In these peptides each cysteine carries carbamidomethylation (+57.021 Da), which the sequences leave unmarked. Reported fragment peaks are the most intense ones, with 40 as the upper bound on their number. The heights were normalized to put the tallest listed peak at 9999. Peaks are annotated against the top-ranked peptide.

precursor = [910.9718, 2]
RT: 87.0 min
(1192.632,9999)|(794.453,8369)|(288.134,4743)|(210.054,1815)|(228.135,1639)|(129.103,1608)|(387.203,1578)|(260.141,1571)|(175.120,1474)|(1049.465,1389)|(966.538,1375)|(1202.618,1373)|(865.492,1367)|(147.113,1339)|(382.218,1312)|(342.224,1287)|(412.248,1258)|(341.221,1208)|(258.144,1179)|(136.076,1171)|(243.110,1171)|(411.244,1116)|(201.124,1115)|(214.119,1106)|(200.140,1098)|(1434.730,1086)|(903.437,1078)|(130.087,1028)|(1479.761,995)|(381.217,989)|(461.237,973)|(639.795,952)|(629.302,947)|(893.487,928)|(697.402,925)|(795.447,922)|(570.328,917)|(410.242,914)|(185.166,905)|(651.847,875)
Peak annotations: 175.12 (y(1)), 697.40 (y(6)), 794.45 (y(7)), 865.49 (y(8)), 966.54 (y(9)), 1192.63 (y(11)), 1434.73 (y(13)), 288.13 (b(2)), 387.20 (b(3)), 629.30 (b(5)), 651.85 (y(12)-H2O++), 260.14 (a(2)), 201.12 (internal-VT), 214.12 (internal-VN), 243.11 (internal-NQ)
Peptide candidates:
1) TWVNQPETAPPPVTQR (99%)
PTMs: none
Molecular formula: C81H125N23O25
Calculated monoisotopic mass: 1819.9217 Da
Precursor mass error: +4.0 ppm
Cleavages seen: 8 of 15
Protein's organism: Caenorhabditis elegans
Neutral mass: 1819.929 Da
Residues whose order the peaks leave open: T1-W2, N4-Q5, P6-E7, P11-Q15

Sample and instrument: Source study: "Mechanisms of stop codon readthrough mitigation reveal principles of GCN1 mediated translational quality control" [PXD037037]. Species listed for the study: Caenorhabditis elegans and Homo sapiens. Digestion was done with trypsin. MS instrument: Q Exactive HF | fragmentation: HCD.